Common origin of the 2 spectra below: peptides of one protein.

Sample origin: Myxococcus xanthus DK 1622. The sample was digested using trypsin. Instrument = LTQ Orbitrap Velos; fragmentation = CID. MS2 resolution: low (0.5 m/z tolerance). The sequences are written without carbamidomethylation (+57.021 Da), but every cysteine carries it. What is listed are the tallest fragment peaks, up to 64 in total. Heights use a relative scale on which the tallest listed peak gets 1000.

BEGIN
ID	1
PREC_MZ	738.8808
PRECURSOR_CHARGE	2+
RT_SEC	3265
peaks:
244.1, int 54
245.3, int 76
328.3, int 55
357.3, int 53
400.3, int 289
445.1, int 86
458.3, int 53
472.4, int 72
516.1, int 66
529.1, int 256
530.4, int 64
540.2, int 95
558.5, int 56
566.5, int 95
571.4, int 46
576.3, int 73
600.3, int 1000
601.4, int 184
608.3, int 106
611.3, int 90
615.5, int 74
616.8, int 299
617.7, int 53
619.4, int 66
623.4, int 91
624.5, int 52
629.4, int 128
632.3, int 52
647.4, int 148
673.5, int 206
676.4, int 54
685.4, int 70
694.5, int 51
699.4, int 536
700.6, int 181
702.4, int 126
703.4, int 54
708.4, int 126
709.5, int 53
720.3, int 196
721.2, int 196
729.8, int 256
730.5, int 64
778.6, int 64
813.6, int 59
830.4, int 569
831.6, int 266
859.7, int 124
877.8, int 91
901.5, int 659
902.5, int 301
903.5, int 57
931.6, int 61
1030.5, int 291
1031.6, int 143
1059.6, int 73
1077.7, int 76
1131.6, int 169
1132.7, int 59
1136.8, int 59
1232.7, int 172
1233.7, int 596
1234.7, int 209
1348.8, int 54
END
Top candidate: MLTTEAMVAERPK 0.99
Peak identities: {"y2": 244.1, "b2": 245.3, "b3-H2O": 328.3, "y3": 400.3, "y10(2+)": 566.5, "b5": 576.3, "y5": 600.3, "y5 iso1": 601.4, "y11(2+)": 616.8, "b6-H2O": 629.4, "b6": 647.4, "y12(2+)": 673.5, "y6": 699.4, "prec-H2O(2+)": 729.8, "y7-NH3": 813.6, "y7": 830.4, "y7 iso1": 831.6, "y8": 901.5, "y8 iso1": 902.5, "y9": 1030.5, "y9 iso1": 1031.6, "b10-H2O": 1059.6, "y10": 1131.6, "y10 iso1": 1132.7, "y11": 1232.7, "b11": 1233.7, "b11 iso1": 1234.7}

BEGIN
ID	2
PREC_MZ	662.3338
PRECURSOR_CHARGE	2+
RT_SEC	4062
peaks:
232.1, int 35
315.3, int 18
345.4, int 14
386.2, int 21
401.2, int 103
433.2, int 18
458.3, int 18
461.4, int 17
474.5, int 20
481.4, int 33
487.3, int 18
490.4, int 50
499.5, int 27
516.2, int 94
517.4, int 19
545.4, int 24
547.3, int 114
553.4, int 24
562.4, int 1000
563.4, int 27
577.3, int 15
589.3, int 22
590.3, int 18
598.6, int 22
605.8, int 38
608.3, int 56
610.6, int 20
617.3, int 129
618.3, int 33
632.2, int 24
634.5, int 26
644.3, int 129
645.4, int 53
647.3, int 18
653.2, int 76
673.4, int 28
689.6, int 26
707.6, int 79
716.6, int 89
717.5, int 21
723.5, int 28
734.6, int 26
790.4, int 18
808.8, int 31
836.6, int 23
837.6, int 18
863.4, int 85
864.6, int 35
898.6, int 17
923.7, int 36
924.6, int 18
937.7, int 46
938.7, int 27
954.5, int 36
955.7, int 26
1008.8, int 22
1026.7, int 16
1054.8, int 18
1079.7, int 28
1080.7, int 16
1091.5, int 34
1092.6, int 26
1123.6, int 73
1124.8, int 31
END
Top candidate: LSPYFVTDPER 0.99
Peak identities: {"y3": 401.2, "y4": 516.2, "y4 iso1": 517.4, "y9(2+)": 562.4, "y10(2+)": 605.8, "b5": 608.3, "y5": 617.3, "y5 iso1": 618.3, "y7": 863.4, "y7 iso1": 864.6, "y9": 1123.6, "y9 iso1": 1124.8}

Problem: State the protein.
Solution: Chaperonin GroEL 2 (groEL2, Q1D2S1).

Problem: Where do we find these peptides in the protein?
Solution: LSPYFVTDPER (199-209), MLTTEAMVAERPK (512-524).

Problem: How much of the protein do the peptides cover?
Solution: 24 of its 549 residues (4%).